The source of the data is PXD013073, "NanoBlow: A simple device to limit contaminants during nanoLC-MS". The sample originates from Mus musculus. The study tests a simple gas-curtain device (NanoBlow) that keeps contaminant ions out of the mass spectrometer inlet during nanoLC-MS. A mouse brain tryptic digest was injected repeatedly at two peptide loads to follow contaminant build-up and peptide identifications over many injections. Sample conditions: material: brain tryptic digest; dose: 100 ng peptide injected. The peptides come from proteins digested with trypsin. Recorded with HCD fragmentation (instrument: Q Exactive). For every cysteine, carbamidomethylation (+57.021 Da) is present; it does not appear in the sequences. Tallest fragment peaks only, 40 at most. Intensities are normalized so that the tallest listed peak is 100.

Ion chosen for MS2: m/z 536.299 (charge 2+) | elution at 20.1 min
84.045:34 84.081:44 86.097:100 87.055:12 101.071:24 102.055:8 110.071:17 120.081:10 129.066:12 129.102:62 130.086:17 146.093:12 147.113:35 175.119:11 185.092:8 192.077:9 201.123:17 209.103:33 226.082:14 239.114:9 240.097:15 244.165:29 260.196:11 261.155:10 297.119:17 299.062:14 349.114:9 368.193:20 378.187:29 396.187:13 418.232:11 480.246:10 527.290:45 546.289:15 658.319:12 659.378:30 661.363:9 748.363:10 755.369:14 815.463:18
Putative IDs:
* QQGVLQSSPK: 0.99
Calculated monoisotopic mass: 1070.5720 Da
Bond coverage: 6 of 9
From protein: Phospholipid phosphatase-related protein type 4 (Plppr4, Q7TME0)
Residues: 587-596
Organism: Mus musculus
Order not fixed by the main ion series: G3-V4
Interpreted peaks:
147.113,y1
244.165,y2
418.232,y4
546.289,y5
659.378,y6
815.463,y8
129.102,y1-H2O
130.086,y1-NH3
239.114,b2-H2O
240.097,b2-NH3
297.119,b3-NH3
396.187,b4-NH3
101.071,a1
527.290,precursor-H2O++
185.092,int SP
84.045,imm Q-NH3
84.081,imm K-NH3
86.097,imm L/I